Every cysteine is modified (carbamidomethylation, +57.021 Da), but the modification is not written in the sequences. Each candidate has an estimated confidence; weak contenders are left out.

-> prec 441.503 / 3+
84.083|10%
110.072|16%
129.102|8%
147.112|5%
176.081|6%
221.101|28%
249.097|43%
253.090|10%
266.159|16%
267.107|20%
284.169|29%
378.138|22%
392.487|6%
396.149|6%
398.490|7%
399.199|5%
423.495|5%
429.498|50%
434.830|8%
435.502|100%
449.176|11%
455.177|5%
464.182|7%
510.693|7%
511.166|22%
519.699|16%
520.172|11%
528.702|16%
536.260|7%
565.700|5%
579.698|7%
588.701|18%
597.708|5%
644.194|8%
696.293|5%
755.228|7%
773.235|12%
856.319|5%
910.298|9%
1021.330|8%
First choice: EHEACCHDHK (99%)
Elemental formula: C51H75N19O19S2; Calculated monoisotopic mass: 1321.4928 Da; Bond coverage: 9 of 9; Source protein: Co-chaperonin GroES (groES, P0A0R3)
Identified fragments:
- 435.502: prec-H2O+++
- 249.097: b2-H2O
- 284.169: y2
- 378.138: b3-H2O
- 511.166: b8-H2O++
- 267.107: b2
- 588.701: b9++
- 110.072: imm(H)
- 266.159: y2-H2O
- 519.699: y8-H2O++
- 528.702: y8++
- 449.176: b4-H2O
- 520.172: b8++
- 129.102: y1-H2O
- 1021.330: b8-H2O
- 398.490: y9+++
- 579.698: b9-H2O++
- 464.182: y7++
- 536.260: y4
- 396.149: b3
- 399.199: y3
- 696.293: y5
- 455.177: y7-H2O++
- 147.112: y1
- 856.319: y6

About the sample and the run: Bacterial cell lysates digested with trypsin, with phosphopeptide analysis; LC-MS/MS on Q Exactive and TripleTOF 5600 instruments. Sample details: organism: Helicobacter pylori. Digestion protease: trypsin.